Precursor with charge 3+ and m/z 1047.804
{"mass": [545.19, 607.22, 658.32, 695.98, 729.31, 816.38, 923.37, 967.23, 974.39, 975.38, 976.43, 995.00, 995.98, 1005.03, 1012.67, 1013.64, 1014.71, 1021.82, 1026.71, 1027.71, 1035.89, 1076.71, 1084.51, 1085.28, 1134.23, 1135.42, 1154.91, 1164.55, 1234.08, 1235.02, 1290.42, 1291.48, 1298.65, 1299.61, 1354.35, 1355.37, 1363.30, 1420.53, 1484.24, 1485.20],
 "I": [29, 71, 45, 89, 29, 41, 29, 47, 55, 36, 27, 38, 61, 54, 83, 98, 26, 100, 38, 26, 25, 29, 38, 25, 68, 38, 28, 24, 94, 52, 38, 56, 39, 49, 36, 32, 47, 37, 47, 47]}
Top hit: FWEVIGEEH(+57.02)GIDC(+57.02)AGSYC(+57.02)GTSALQLER
Assignment confidence: 25%
Next best: FWEVIGEEHGID(+57.02)C(+57.02)AGSYC(+57.02)GTSALQLER 10%
Observed mass: 3140.390 Da
Ion assignments, assuming the first:
1234.08  y_22(2+)
1134.23  y_10
974.39  y_9
1363.30  b_24(2+)
1484.24  b_26(2+)
658.32  y_5
816.38  y_7
1135.42  y_10 isotope
1290.42  y_23(2+)
1084.51  b_18(2+)
975.38  y_9 isotope
923.37  b_16(2+)
545.19  y_4
729.31  y_6
1076.71  y_19(2+)
1154.91  b_20-18(2+) or b_20-17(2+)

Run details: The protease here was trypsin. Precursors were fragmented using CID. Fragment tolerance: 0.5 m/z.